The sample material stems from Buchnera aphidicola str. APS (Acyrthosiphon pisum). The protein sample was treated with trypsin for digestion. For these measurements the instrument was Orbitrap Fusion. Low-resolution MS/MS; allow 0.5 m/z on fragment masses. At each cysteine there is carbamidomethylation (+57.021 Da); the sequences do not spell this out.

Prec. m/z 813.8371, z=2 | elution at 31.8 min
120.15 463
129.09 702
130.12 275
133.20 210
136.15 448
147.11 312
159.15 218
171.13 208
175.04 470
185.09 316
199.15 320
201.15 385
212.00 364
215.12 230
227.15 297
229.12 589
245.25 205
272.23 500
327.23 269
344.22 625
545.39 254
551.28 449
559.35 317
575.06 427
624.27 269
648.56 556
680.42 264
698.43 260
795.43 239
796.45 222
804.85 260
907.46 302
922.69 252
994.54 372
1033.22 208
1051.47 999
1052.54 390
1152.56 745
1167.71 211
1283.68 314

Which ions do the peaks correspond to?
[(1051.47, "y9+"), (1152.56, "y10+"), (344.22, "b3+"), (229.12, "b2+"), (175.04, "y1+"), (551.28, "y4+"), (1052.54, "y9+ isotope"), (201.15, "a2+"), (994.54, "y8+"), (1283.68, "y11+"), (907.46, "y7+"), (327.23, "b3-NH3+"), (680.42, "y5+"), (804.85, "p-H2O++")]

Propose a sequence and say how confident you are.
#1 NNDMTGSNIENMMR: very high, 99%

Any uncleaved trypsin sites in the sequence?
No.